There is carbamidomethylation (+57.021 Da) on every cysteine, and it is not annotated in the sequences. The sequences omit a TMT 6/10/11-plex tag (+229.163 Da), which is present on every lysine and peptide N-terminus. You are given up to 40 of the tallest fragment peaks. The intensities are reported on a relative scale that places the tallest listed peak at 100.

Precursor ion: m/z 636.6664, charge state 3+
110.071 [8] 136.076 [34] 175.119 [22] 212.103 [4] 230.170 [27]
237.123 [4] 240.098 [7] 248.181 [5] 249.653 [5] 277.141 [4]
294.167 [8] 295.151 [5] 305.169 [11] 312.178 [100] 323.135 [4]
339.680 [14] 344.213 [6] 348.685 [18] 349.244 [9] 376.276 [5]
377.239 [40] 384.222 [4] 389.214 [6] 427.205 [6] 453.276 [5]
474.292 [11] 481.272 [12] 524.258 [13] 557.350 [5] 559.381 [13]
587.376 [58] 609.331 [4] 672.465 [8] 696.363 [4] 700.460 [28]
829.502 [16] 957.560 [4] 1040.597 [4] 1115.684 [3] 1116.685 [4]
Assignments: y1 = 175.119 | y2 = 312.178 | y3 = 427.205 | y4 = 524.258 | b1 = 377.239 | b2 = 474.292 | b3 = 587.376 | b4 = 700.460 | b5 = 829.502 | b6 = 957.560 | y2-H2O = 294.167 | y2-NH3 = 295.151 | b7-H2O = 1040.597 | a1 = 349.244 | a3 = 559.381 | a4 = 672.465 | imm. H = 110.071 | imm. Y = 136.076 | whole tag = 230.170
Putative IDs:
1) FPLIEQTYYPN(deam)HR (99%)
Mods: deamidation on N11
Formula: C87[13C]4H131N20[15N]O24
Intensity explained: 76%
Cleavages seen: 10 of 12
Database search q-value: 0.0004
Taxon: Mus musculus

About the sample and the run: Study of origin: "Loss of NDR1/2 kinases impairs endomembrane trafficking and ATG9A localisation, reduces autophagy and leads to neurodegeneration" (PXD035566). organism=Mus musculus. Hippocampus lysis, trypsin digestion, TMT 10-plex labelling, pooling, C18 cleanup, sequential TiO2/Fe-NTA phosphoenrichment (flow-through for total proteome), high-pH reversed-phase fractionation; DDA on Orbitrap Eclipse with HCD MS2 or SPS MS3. Sample conditions: strain: C57BL/6J background; material: hippocampus; time: postnatal day 20; extract: total proteome (phospho-enrichment flow-through), high-pH reversed-phase fraction; tmt mix: 5 control and 5 Ndr1/2 double knockout hippocampi; fraction: high-pH fraction 4. Proteins were subjected to digestion with trypsin. Spectra from Orbitrap Eclipse, fragmentation method HCD.